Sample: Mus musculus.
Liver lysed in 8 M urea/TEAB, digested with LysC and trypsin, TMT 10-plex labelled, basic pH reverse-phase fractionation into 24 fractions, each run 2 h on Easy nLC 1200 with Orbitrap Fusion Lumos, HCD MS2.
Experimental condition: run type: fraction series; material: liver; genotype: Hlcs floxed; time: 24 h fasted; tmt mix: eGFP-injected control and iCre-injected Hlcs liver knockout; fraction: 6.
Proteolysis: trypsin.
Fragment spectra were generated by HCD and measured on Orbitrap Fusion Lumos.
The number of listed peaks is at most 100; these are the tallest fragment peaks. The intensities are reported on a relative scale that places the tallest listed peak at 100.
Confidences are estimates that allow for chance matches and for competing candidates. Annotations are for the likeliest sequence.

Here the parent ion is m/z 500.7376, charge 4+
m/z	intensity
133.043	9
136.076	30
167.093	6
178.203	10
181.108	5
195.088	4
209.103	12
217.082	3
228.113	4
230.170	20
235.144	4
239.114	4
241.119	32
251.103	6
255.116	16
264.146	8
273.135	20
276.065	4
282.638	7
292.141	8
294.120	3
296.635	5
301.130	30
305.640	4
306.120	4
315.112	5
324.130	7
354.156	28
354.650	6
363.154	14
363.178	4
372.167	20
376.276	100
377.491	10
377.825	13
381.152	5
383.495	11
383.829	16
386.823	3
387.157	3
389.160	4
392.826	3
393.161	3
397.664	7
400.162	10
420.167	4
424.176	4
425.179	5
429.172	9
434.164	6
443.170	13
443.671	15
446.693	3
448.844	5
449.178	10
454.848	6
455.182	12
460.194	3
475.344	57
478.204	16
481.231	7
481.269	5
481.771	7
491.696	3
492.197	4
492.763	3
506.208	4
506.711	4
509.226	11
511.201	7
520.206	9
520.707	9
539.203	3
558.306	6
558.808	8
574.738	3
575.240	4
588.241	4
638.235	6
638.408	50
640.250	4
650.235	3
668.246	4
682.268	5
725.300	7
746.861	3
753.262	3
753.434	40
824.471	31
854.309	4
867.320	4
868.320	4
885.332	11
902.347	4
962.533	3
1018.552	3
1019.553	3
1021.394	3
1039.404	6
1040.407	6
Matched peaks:
376.276	y_1
475.344	y_2
638.408	y_3
753.434	y_4
824.471	y_5
301.130	b_2
136.076	imm. Y
354.156	b_3-H2O
372.167	b_3
230.170	cleaved tag
273.135	a_2
478.204	internal PGHAD
255.116	b_4²⁺
443.671	b_7²⁺+i
363.154	b_6²⁺
443.170	b_7²⁺
209.103	internal AH
885.332	b_7
509.226	b_4
520.707	b_9²⁺+i
520.206	b_9²⁺
133.043	imm. C(cam)
292.141	internal PGH
558.808	y_8²⁺+i
481.231	a_4
511.201	b_9-H2O²⁺
725.300	b_6
324.130	internal HAD
1040.407	b_9+i
434.164	b_7-H2O²⁺
558.306	y_8²⁺
454.848	b_12³⁺
1039.404	b_9
167.093	internal GH-CO
296.635	b_5-H2O²⁺
315.112	internal C(+57.02)PG
381.152	internal GHAD
425.179	internal AHTD
181.108	internal AH-CO
481.269	y_6²⁺
868.320	b_7-H2O+i
305.640	b_5²⁺
195.088	internal GH
239.114	internal HT
867.320	b_7-H2O
363.178	internal PGHA
492.197	b_8²⁺+i
276.065	internal DC(+57.02)
491.696	b_8²⁺
217.082	internal TD
1021.394	b_9-H2O
392.826	b_10³⁺
393.161	b_10³⁺+i
1019.553	y_7+i
1018.552	y_7
Best match: HYAHTDC(+57.02)PGHADYVK(+229.16) [99%]
Modifications: carbamidomethylation on C7 and a TMT 6/10/11-plex tag on K15; Elemental formula: C85[13C]4H127N24[15N]O26S; Share of listed intensity explained: 72%; Cleavages seen: 13 of 14; Order not fixed by the main ion series: H1-Y2